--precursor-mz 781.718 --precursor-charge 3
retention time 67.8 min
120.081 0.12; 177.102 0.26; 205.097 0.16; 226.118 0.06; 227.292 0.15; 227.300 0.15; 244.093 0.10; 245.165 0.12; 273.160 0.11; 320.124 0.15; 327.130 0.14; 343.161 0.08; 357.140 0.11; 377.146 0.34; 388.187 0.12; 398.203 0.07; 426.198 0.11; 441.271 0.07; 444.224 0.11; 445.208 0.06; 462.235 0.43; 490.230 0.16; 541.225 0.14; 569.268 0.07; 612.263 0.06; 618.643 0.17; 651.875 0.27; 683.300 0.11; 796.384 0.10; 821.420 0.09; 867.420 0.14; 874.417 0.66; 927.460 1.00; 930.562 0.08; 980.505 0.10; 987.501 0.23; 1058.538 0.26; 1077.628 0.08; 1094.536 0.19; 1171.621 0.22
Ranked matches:
1) GFDGIPDNVDAALALPAHSYSGR	0.90
Explained intensity: 64% | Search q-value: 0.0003 | Species: Homo sapiens | Neutral mass: 2342.132 Da | Cleavage: one end was not made by the enzyme | Order not fixed by the main ion series: G1-F2, P6-D7, N8-A12, P16-H18, S19-R23
Explained peaks:
imm(F): 120.081
a2: 177.102
b2: 205.097
b3: 320.124
PDN internal: 327.130
b4: 377.146
PDNV internal: 426.198
a5: 462.235
b5: 490.230
PDNVD internal: 541.225
y5: 569.268
PDNVDA internal: 612.263
y16²⁺: 821.420
y8: 874.417
y18²⁺: 927.460
y9: 987.501
y10: 1058.538
y11: 1171.621

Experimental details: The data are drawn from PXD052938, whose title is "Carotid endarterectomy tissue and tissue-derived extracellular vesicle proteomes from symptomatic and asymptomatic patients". Sample from Homo sapiens. The enzyme used for digestion was trypsin. Acquisition details: instrument Orbitrap Exploris 480, fragmentation HCD.